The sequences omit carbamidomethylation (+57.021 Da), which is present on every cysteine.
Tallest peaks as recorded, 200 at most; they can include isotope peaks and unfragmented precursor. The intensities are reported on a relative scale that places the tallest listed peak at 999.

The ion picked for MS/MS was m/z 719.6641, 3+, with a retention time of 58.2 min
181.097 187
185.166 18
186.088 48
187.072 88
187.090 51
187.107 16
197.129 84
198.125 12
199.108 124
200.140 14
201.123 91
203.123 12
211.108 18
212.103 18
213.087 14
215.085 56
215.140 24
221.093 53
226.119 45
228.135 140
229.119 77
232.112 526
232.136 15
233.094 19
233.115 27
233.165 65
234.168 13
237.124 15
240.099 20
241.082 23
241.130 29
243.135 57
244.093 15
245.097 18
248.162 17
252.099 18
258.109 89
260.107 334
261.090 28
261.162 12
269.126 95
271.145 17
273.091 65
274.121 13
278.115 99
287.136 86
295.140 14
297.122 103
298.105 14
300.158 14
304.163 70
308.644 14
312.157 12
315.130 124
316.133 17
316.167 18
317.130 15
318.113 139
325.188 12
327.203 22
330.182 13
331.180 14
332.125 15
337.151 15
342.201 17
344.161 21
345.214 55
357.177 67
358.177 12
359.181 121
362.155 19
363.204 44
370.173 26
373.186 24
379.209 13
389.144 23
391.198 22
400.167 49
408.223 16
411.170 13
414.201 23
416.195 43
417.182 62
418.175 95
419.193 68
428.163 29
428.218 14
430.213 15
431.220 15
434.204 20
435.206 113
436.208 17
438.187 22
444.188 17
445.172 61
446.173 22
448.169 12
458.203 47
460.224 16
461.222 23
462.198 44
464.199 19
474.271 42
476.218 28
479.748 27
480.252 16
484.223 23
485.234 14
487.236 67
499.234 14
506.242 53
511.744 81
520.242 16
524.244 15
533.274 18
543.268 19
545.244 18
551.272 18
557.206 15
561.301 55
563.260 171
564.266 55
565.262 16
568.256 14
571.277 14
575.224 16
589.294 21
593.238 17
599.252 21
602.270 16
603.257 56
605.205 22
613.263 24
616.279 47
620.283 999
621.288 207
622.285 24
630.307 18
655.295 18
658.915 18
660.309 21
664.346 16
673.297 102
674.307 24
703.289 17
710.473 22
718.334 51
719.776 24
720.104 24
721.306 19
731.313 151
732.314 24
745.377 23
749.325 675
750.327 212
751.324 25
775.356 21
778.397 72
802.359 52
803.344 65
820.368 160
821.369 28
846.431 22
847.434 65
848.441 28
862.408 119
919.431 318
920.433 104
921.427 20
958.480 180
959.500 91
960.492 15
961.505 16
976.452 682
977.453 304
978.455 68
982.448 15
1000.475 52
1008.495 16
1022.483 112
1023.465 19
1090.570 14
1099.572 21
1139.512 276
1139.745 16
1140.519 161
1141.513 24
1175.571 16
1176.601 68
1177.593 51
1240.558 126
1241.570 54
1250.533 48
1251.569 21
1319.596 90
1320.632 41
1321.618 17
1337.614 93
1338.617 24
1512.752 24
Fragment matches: y2 = 304.163; y3 = 435.206; y4 = 506.242; y5 = 563.260; y6 = 620.283; y7 = 749.325; y8 = 862.408; y9 = 919.431; y9²⁺ = 460.224; y10 = 976.452; y11 = 1139.512; y12 = 1240.558; y13 = 1337.614; b2 = 260.107; b3 = 359.181; b4 = 487.236; b5 = 616.279; b6 = 673.297; b7 = 820.368; y2-NH3 = 287.136; y3-NH3 = 418.175; y5-H2O = 545.244; y6-H2O = 602.270; y6-NH3 = 603.257; y7-H2O = 731.313; y13-H2O = 1319.596; y13-H2O²⁺ = 660.309; b5-NH3 = 599.252; b6-H2O = 655.295; b7-H2O = 802.359; b7-NH3 = 803.344; b9-H2O = 1000.475; a2 = 232.112; a3 = 331.180; internal PT-H2O = 181.097; internal GGA = 186.088; internal EG = 187.072; internal PT = 199.108; internal VQ-CO = 200.140; internal LE-CO = 215.140; internal YG = 221.093; internal VQ = 228.135; internal ME-CO = 233.094; internal QE-H2O = 240.099; internal LE = 243.135; internal EGG = 244.093; internal QE = 258.109; internal ME = 261.090; internal YGG = 278.115; internal QEG-H2O = 297.122; internal GLE = 300.158; internal QEG = 315.130; internal GGAM = 317.130; internal VVQ = 327.203; internal VQE = 357.177; internal YGGL = 391.198; internal VQEG = 414.201; internal PTYG = 419.193; internal QEGF = 462.198; internal PTYGG = 476.218; a2 isotope = 233.115; internal QEG isotope = 316.133; internal VQE isotope = 358.177; y3 isotope = 436.208; y5 isotope = 564.266; y6 isotope = 621.288; y7-H2O isotope = 732.314; y7 isotope = 750.327; y7 2nd isotope = 751.324; b7 isotope = 821.369; y9 isotope = 920.433; y10 isotope = 977.453; y10 2nd isotope = 978.455; y11 isotope = 1140.519; y11 2nd isotope = 1141.513; y12 isotope = 1241.570; y13 isotope = 1338.617
Peptide matches:
#1 CVVQEGFPTYGGLEGGAMER | 99%
Modified residues: only the fixed ones | Molecular formula: C92H141N25O31S2 | Theoretical neutral mass: 2155.9667 Da | Matched intensity: 70% | Bond coverage: 17 of 19 | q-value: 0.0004 | Specificity: one end was not made by the enzyme

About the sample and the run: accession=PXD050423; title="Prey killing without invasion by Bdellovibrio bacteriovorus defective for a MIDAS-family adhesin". Sample conditions: organism: Escherichia coli prey with Bdellovibrio bacteriovorus predator; strain: B. bacteriovorus HD100 Δbd0875 on E. coli S17-1; material: empty bdelloplasts enriched by Percoll gradient; genotype: predator deletion of bd0875 (MIDAS adhesin). Proteolytic enzyme: trypsin. Instrument and fragmentation method: Q Exactive, HCD.